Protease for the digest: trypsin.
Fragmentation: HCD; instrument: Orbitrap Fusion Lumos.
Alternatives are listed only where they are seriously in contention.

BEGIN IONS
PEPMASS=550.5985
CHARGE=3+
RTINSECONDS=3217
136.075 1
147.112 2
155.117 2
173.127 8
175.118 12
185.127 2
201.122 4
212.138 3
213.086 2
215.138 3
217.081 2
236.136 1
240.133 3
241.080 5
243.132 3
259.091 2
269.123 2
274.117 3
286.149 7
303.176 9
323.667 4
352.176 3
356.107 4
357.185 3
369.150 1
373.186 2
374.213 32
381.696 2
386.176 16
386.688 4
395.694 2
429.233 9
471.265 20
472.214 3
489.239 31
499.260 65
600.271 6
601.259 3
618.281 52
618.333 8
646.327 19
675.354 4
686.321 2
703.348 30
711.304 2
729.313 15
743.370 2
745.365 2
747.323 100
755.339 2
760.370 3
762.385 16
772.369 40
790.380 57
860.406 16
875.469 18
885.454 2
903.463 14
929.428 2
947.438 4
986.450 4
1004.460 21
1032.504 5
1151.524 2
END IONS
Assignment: RDNIFGSIEEDAQR (firm)
Chemical formula: C68H108N22O26 | Monoisotopic mass: 1648.7805 Da | Precursor mass error: -4.1 ppm | Matched intensity: 93% | Cleavages seen: 11 of 13 | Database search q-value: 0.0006 | Residues the ladder does not order: R1-N3
Annotated peaks:
- internal-SI-28, 173.13
- y1, 175.12
- internal-SI, 201.12
- internal-IE-28, 215.14
- internal-EE-18, 241.08
- internal-IE, 243.13
- internal-EE, 259.09
- y2-17, 286.15
- y2, 303.18
- b5^2+, 323.67
- b6^2+, 352.18
- y3-17, 357.19
- b3-17, 369.15
- y3, 374.21
- b3, 386.18
- b7-18^2+, 386.69
- b7^2+, 395.69
- a4, 471.27
- y4-17, 472.21
- y4, 489.24
- b4, 499.26
- y5-18, 600.27
- y5-17, 601.26
- y5, 618.28
- a5, 618.33
- b5, 646.33
- a6, 675.35
- b6-17, 686.32
- b6, 703.35
- y6-18, 729.31
- y6, 747.32
- a7, 762.39
- b7-18, 772.37
- b7, 790.38
- y7, 860.41
- a8, 875.47
- b8-18, 885.45
- b8, 903.46
- y8-18, 929.43
- y8, 947.44
- y9-18, 986.45
- y9, 1004.46
- b9, 1032.50
- y10, 1151.52